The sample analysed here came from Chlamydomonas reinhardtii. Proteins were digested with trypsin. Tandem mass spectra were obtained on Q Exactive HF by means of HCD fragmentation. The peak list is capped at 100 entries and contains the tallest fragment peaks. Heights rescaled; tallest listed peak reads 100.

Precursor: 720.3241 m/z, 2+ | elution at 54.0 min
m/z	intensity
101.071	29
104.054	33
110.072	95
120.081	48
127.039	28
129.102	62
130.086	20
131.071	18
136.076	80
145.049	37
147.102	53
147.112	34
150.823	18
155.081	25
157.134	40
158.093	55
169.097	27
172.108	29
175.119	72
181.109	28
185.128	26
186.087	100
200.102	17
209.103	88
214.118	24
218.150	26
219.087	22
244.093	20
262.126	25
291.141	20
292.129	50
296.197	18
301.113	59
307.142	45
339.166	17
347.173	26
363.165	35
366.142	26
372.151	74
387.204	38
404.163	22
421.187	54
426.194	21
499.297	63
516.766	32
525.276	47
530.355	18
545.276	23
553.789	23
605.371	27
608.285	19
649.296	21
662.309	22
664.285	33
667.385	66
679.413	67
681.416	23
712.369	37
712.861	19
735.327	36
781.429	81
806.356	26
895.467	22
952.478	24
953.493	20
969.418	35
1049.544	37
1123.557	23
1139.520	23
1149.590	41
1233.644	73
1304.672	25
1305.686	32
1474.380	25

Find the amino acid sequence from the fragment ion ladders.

The precursor appears at m/z 720.3241 with charge 2+; its neutral mass is 1438.634 Da.

We read the y series from the C-terminus, starting from water plus a proton (19.018):
y1 147.112: +128.094 = K
y2 307.142: +160.030 = C(+57.02)
y3 421.187: +114.045 = N
y5 664.285: +243.098 = a gap that fits D + Q, or E + N, or G + W (order open)
y6 735.327: +71.042 = A
y7 806.356: +71.029 = A
y8 969.418: +163.062 = Y
y10 1139.520: +170.102 = a gap that fits A + V, or G + L/I (order open)
Remaining mass between the last y ion and MH+: 300.12 = a gap that fits H + Y, or N + W (order open)

b ladder, read from the N-terminal end, beginning with a proton (1.007):
b2 186.087: +185.080 = a gap that fits A + N, or G + Q (order open)
b3 301.113: +115.026 = D
b4 372.151: +71.038 = A

b 372.151 plus y 969.418 differs from the neutral mass plus two protons by 99.08 = V

What the steps support is {185.080}DAVYAA{243.098}NC[Carbamidomethyl]K; they leave the rest open.

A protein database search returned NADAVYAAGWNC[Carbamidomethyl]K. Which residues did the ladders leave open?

Gap 185.080 -> NA (185.080)
Gap 243.098 -> GW (243.101)
Its calculated mass is 1438.630 Da, and the precursor gives 1438.634.

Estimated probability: 0.99
Fragment ions: 129.10 (y1-H2O), 130.09 (y1-NH3), 136.08 (immonium Y), 147.11 (y1), 158.09 (a2), 186.09 (b2), 200.10 (int(AAG)), 301.11 (b3), 307.14 (y2), 363.17 (int(YAAG)), 372.15 (b4), 404.16 (y3-NH3), 421.19 (y3), 664.29 (y5), 735.33 (y6), 806.36 (y7), 969.42 (y8), 1139.52 (y10)